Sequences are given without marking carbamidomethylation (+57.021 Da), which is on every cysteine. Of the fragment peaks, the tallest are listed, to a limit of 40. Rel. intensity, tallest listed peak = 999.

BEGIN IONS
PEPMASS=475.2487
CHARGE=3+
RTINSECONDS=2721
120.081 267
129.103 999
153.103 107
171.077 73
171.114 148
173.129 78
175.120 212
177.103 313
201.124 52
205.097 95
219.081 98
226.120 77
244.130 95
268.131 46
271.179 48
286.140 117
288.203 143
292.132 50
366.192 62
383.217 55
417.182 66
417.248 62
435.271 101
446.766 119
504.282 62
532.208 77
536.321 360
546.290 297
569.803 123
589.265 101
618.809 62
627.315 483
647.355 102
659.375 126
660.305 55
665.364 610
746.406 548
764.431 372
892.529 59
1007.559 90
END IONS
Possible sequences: {"[Acetyl]-KDMDKVETFLR": 0.99}
Modifications: acetylation on the N-terminus
Precursor error: +4.6 ppm
Bonds covered: 10 of 10
Precursor neutral mass: 1422.724 Da
Residues whose order the peaks leave open: none
Fragment matches:
- y1, 175.120
- y2, 288.203
- y3, 435.271
- y4, 536.321
- y5, 665.364
- y6, 764.431
- y7, 892.529
- y7(2+), 446.766
- y8, 1007.559
- y8(2+), 504.282
- y9(2+), 569.803
- y10(2+), 627.315
- b1, 171.114
- b2, 286.140
- b3, 417.182
- b4, 532.208
- b5, 660.305
- y2-17, 271.179
- y5-18, 647.355
- y10-17(2+), 618.809
- b2-18, 268.131
- internal DK, 244.130
- immonium F, 120.081

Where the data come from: The material is from Homo sapiens. Protein digestion was performed with trypsin. Spectra were acquired by HCD fragmentation.